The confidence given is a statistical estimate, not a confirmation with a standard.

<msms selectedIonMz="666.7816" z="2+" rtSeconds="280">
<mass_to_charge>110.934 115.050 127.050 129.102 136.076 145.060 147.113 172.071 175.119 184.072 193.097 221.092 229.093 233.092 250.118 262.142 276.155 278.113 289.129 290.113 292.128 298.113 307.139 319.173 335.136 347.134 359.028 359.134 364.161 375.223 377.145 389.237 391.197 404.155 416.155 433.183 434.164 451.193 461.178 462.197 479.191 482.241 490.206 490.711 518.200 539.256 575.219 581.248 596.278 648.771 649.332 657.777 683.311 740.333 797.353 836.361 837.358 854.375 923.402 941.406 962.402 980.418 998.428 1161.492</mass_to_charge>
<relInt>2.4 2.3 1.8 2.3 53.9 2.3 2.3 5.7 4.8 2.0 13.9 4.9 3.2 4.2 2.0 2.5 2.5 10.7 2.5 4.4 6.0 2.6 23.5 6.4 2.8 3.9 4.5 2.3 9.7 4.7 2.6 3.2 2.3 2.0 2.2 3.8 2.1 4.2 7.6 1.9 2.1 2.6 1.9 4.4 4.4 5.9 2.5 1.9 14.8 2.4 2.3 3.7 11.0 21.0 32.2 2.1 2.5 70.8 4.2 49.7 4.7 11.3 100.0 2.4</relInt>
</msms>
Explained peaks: y1 +R = 175.119 | y3 +GS = 319.173 | y4 +Y = 482.241 | y5 +G = 539.256 | y6 +G = 596.278 | y7 +S = 683.311 | y8 +G = 740.333 | y9 +G = 797.353 | y10 +G = 854.375 | y11 +S = 941.406 | y12 +G = 998.428 | y13 +Y = 1161.492 | y13++ = 581.248 | b2 +GG = 115.050 | b3 +G = 172.071 | b4 +Y = 335.136 | b6 +GS = 479.191 | y10-H2O = 836.361 | y11-H2O = 923.402 | y11-H2O++ = 462.197 | y12-H2O = 980.418 | y12-H2O++ = 490.711 | b6-H2O = 461.178 | b7-H2O = 518.200 | b8-H2O = 575.219 | a4 = 307.139 | a6 = 451.193 | parent-H2O++ = 657.777 | internal-GS-H2O = 127.050 | internal-GS = 145.060 | internal-GY-CO = 193.097 | internal-GY = 221.092 | internal-GGY = 278.113 | immonium Y = 136.076
Assignment: GGGYGSGGGSGGYGSR - almost certain
Modifications: none
Chemical formula: C53H77N19O22
Cleavages seen: 13 of 15
Observed mass: 1331.549 Da

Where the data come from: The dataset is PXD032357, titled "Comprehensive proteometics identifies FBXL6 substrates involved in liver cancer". Taxonomy: Mus musculus. Sample conditions: material: liver tissue; health: tumour-adjacent tissue. Protease for the digest: trypsin. Fragmentation was carried out by HCD, with Orbitrap Fusion as the instrument.